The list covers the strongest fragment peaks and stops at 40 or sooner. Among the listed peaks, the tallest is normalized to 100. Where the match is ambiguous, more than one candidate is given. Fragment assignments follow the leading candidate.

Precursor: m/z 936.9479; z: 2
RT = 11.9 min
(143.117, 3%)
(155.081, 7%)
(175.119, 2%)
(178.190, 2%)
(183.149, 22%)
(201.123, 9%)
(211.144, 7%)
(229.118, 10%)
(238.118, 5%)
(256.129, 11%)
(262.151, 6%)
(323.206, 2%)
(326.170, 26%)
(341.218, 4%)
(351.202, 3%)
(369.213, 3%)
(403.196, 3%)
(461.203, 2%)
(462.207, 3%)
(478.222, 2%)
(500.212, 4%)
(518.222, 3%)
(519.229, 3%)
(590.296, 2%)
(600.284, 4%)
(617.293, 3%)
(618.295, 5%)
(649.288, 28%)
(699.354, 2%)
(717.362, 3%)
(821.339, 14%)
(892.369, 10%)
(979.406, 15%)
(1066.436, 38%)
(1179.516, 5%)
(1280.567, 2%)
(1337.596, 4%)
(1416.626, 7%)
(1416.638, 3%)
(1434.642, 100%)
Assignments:
y1 +R	175.119
y2 +S	262.151
y4 +SE	478.222
y6 +GN	649.288
y8 +GD	821.339
y9 +A	892.369
y10 +S	979.406
y11 +S	1066.436
y12 +I	1179.516
y13 +T	1280.567
y14 +G	1337.596
y15 +P	1434.642
b2 +DL	229.118
b3 +P	326.170
y4-NH3	461.203
y15-H2O	1416.638
a2	201.123
PG internal	155.081
LP-CO internal	183.149
LP internal	211.144
PGT-H2O internal	238.118
PGT internal	256.129
IPGT internal	369.213
Putative peptide: DLPIPGTISSAGDGNSESR
Estimated probability: 0.99
Mods: none
Theoretical neutral mass: 1871.8861 Da
Matched intensity: 85%
Bonds covered: 14 of 18
Neutral mass: 1871.881 Da
Order taken from the database: D1-L2, G12-D13, G14-N15, S16-E17

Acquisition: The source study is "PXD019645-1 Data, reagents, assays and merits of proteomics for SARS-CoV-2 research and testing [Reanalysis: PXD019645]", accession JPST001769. Proteolysis was carried out with trypsin. Recorded on Orbitrap Fusion Lumos.